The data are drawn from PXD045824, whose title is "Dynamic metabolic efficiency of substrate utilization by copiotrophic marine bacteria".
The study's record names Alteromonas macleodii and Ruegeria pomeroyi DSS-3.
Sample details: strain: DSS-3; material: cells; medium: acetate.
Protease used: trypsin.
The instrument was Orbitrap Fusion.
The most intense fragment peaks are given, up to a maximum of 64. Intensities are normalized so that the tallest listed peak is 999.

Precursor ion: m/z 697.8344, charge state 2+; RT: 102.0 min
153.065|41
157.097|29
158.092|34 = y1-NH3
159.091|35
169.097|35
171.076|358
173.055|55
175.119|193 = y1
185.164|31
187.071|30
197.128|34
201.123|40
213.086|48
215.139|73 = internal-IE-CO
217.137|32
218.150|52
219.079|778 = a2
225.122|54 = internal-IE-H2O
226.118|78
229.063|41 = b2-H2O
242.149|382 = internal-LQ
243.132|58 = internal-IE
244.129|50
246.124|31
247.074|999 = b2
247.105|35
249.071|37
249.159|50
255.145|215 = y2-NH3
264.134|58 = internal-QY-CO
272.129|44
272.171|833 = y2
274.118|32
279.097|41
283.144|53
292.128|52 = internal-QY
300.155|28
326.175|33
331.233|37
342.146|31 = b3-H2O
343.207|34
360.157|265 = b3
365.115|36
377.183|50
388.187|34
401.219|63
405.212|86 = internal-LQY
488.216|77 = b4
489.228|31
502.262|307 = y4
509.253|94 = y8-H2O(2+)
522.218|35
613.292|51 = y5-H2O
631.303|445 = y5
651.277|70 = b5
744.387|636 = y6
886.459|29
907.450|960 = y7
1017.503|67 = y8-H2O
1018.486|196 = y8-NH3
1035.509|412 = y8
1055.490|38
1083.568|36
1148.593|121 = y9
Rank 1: DMLQYIETEPR
Match confidence: 0.99
Elemental formula: C60H95N15O21S
Theoretical neutral mass: 1393.6548 Da
Cleavages seen: 8 of 10
Source protein: Ser/Thr protein phosphatase family protein (SPO2953, Q5LP95)
Position in protein: 74-84
Organism: Ruegeria pomeroyi
Measured neutral mass: 1393.654 Da
Order not shown by the fragments: D1-M2, T8-E9